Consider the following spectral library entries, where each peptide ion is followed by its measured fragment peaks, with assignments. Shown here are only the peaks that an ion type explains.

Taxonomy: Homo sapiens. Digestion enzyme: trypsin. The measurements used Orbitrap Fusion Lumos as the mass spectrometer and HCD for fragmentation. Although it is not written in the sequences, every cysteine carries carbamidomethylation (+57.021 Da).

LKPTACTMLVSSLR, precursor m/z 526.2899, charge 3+
1) 1238.621=4 "y11"
2) 1137.567=5 "y10"
3) 1066.535=3 "y9"
4) 1016.518=12 "b9"
5) 907.503=6 "y8+i"
6) 906.505=6 "y8"
7) 903.441=23 "b8"
8) 805.458=13 "y7"
9) 772.400=22 "b7"
10) 754.389=6 "b7-18"
11) 674.417=68 "y6"
12) 668.338=9 "y12^2"
13) 662.260=6 "int(PTACTM)"
14) 561.334=98 "y5"
15) 531.220=6 "int(PTACT)"
16) 462.266=100 "y4"
17) 445.237=3 "y4-17"
18) 430.174=6 "int(PTAC)"
19) 386.703=5 "b7^2"
20) 377.698=5 "b7-18^2"
21) 375.235=13 "y3"
22) 336.180=3 "b6^2"
23) 270.144=6 "int(PTA)"
24) 252.134=7 "int(PTA-18)"
25) 242.185=10 "b2"
26) 201.123=3 "int(SL)"
27) 199.107=5 "int(PT)"
28) 175.119=12 "y1"
29) 171.112=5 "int(PT-28)"
Match confidence: confident, 98%